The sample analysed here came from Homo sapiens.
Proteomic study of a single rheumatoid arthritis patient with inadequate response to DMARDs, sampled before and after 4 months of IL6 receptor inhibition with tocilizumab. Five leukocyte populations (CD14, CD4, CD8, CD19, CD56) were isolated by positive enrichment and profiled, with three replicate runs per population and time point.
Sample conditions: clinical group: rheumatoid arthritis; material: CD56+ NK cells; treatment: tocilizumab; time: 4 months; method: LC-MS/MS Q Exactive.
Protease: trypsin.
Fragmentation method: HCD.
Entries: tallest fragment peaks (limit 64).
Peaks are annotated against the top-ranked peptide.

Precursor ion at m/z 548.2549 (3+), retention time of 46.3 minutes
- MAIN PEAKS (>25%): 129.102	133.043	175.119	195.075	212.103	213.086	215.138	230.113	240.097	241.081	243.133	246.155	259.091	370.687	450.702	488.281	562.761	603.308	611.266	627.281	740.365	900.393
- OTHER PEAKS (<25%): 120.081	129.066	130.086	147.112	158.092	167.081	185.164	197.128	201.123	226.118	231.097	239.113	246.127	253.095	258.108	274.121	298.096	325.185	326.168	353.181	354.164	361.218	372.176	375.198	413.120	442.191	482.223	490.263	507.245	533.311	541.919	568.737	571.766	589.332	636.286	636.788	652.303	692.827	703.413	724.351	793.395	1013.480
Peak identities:
ion	m/z
imm. C(cam)	133.043
y1-NH3	158.092
y1	175.119
internal EL-CO	215.138
a2	230.113
internal EE-CO	231.097
b2-H2O	240.097
b2-NH3	241.081
internal EL	243.133
internal IC[Carbamidomethyl]-CO	246.127
y2	246.155
internal HD	253.095
b2	258.108
internal EE	259.091
internal IC[Carbamidomethyl]	274.121
internal C[Carbamidomethyl]H	298.096
b3-H2O	353.181
b3-NH3	354.164
y6++	370.687
internal ELE	372.176
y3	375.198
internal C[Carbamidomethyl]HD	413.120
y7-NH3++	442.191
y7++	450.702
b4-H2O	482.223
y4	488.281
y8++	507.245
parent-H2O+++	541.919
y9-H2O++	562.761
b9-H2O++	568.737
y9++	571.766
y5	603.308
b5-H2O	611.266
y10-H2O++	627.281
y10++	636.286
y10++ isotope	636.788
y11++	692.827
b6-H2O	724.351
y6	740.365
y7	900.393
y8	1013.480
Candidates:
1. QELEEIC[Carbamidomethyl]HDLEAR as its M+1 isotope | high, 90%
Mods: carbamidomethylation on C7
Formula: C67H108N20O26S
Calculated monoisotopic mass: 1640.7464 Da
From protein: Myosin-9 (MYH9, P35579)
Residues: 911-923
Observed mass: 1641.743 Da (M+1 peak)
Order not shown by the fragments: Q1-E2